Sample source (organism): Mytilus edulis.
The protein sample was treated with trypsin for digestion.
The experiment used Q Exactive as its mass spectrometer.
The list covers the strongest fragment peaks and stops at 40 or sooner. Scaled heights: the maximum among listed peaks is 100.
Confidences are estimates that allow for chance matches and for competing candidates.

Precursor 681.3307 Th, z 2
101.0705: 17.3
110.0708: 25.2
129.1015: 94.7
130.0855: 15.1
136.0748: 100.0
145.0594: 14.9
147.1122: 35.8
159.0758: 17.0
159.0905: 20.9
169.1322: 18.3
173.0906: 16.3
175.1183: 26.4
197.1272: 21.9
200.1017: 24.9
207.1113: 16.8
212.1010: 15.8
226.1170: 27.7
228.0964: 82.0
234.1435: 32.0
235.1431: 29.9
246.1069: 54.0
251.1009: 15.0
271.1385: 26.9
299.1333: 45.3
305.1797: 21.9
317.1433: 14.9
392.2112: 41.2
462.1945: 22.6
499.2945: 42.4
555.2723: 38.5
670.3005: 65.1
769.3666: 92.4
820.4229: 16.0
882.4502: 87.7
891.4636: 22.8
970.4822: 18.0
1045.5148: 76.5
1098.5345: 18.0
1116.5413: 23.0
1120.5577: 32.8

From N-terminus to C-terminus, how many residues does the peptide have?
13 amino acid residues.

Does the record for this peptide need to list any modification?
None.

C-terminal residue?
It is lysine (K).

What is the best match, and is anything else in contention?
SGTAYLVDYSASK
Match confidence: 0.99

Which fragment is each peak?
147.1122 [y1], 234.1435 [y2], 305.1797 [y3], 392.2112 [y4], 555.2723 [y5], 670.3005 [y6], 769.3666 [y7], 882.4502 [y8], 1045.5148 [y9], 1116.5413 [y10], 145.0594 [b2], 246.1069 [b3], 317.1433 [b4], 129.1015 [y1-H2O], 130.0855 [y1-NH3], 1098.5345 [y10-H2O], 228.0964 [b3-H2O], 299.1333 [b4-H2O], 462.1945 [b5-H2O], 159.0758 [int(GT)], 173.0906 [int(TA)], 251.1009 [int(YS)], 136.0748 [imm. Y]

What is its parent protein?
Short-chain dehydrogenase/reductase 3 (MEDL_43176, A0A8S3TJ33), residues 182 to 194.

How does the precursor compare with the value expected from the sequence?
Compared with the calculated m/z (681.3328), the error amounts to -3.1 ppm.

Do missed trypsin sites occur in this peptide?
Zero.